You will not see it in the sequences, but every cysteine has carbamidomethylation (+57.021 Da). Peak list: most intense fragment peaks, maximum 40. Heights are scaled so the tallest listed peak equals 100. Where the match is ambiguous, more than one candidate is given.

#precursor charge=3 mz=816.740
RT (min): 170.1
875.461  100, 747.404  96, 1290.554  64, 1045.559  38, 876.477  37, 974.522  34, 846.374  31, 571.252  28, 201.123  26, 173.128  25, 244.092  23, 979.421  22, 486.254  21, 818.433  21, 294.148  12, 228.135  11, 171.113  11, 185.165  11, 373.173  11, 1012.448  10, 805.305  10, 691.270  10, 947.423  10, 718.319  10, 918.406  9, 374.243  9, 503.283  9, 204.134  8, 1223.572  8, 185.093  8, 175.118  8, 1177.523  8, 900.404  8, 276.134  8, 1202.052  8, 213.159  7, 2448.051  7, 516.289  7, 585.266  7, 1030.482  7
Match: SIGDINQDGFQDIAVGAPFEGLGK - 0.99
PTMs: none
Elemental formula: C108H166N28O37
Backbone bonds with an ion: 13 of 23
Residues whose order the peaks leave open: S1-I2, G3-D4, N6-G9, F10-D12, P18-F19, G21-L22, G23-K24
Ion assignments:
204.134 y2 +GK
374.243 y4 +GL
503.283 y5 +E
747.404 y7 +PF
818.433 y8 +A
875.461 y9 +G
974.522 y10 +V
1045.559 y11 +A
201.123 b2 +SI
373.173 b4 +GD
486.254 b5 +I
900.404 b9
1290.554 b12 +FQD
173.128 a2
171.113 int(IG)
228.135 int(IN)
244.092 int(QD)
276.134 int(FQ)

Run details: Sample organism: Homo sapiens. Sample details: material: cultured cells; medium: RPMI 1640 with 10% fetal calf serum. The technique used to fragment the peptides was HCD.